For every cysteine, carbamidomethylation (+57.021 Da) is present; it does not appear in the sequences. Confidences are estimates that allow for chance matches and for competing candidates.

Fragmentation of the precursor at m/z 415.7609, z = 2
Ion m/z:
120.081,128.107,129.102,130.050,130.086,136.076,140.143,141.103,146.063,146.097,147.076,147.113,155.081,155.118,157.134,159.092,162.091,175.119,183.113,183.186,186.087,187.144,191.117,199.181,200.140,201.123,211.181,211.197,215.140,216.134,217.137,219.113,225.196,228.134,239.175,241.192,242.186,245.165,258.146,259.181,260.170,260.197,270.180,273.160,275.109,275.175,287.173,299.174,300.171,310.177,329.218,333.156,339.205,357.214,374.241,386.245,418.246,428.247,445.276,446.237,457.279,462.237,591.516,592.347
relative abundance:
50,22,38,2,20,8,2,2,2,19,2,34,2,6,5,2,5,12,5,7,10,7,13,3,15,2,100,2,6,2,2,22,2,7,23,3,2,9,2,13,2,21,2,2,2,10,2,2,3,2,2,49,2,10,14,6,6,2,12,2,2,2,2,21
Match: [Delta:H(2)C(2)]-LVFANLK (confidence 0.90)
Modifications: an acetaldehyde adduct on the N-terminus; Mass error: +1.3 ppm; Explained intensity: 71%; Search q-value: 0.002; Protein: Peptidase, M20/M25/M40 family (TDE_0450, Q73QJ3); Precursor neutral mass: 829.507 Da; Order not shown by the fragments: L1-V2
Fragment matches: 120.081 [immonium F], 129.102 [y1-H2O], 130.086 [y1-NH3], 147.113 [y1], 186.087 [internal-AN], 191.117 [internal-FA-CO], 200.140 [internal-NL-CO], 211.181 [a2], 219.113 [internal-FA], 228.134 [internal-NL], 239.175 [b2], 242.186 [y2-H2O], 260.197 [y2], 299.174 [internal-ANL], 333.156 [internal-FAN], 357.214 [y3-NH3], 374.241 [y3], 386.245 [b3], 428.247 [y4-NH3], 445.276 [y4], 446.237 [internal-FANL], 457.279 [b4], 592.347 [y5]

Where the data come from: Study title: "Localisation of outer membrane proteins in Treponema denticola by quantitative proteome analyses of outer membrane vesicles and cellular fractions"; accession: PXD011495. Organism: Treponema denticola ATCC 35405. SDS-PAGE for 6 min, in-gel trypsin digestion, Orbitrap (Q Exactive) LC-MS/MS, label-free quantification with MaxQuant. Recorded for this sample: strain: ATCC 35405. The enzyme used for digestion was trypsin. Precursors were fragmented using HCD; instrument: Q Exactive.